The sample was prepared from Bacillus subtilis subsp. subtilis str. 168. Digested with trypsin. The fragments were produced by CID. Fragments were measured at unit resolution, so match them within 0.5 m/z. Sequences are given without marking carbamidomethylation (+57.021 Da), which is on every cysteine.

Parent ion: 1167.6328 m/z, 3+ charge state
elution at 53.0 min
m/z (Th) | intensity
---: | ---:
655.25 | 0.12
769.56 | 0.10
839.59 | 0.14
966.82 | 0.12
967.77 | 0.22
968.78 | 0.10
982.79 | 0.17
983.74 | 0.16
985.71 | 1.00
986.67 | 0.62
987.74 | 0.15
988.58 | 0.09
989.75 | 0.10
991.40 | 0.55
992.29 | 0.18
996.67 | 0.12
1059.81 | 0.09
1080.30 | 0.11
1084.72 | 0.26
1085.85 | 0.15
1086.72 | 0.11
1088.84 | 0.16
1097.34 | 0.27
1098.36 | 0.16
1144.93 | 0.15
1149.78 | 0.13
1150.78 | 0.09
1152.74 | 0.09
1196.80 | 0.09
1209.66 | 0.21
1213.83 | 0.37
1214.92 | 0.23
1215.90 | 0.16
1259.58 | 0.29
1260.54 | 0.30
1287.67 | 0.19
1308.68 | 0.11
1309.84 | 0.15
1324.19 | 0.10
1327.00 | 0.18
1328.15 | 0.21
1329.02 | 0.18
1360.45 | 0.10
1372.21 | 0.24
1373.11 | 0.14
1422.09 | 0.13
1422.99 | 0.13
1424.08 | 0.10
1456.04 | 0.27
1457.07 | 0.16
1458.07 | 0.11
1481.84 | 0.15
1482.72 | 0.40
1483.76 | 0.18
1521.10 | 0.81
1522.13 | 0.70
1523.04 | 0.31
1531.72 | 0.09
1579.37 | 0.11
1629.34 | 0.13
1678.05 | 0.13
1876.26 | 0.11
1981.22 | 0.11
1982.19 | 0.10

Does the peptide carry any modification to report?
No, nothing to report.

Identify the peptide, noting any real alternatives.
LVLNVGYSHPVEIVPEEGIEIEVPSQTKVVVK (0.99)

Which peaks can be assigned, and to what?
y9+ 985.71, y10+ 1084.72, y11+ 1213.83, y12+ 1327.00, y13+ 1456.04, y18+ 1981.22, y18++ 991.40, y25++ 1372.21, y27++ 1481.84, y28++ 1531.72, b12+ 1308.68, b13+ 1422.09, b14+ 1521.10, b17+ 1876.26, b21++ 1144.93, b31++ 1678.05, y11-NH3+ 1196.80, y12-NH3+ 1309.84, y20++ or y30+++ 1097.34, y9+ isotope 986.67, y10+ isotope 1085.85, y11+ isotope 1214.92, b13+ isotope 1422.99, y13+ isotope 1457.07, b14+ isotope 1522.13, y18+ isotope 1982.19

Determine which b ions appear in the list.
b12, b13, b14, b17, b21 and b31.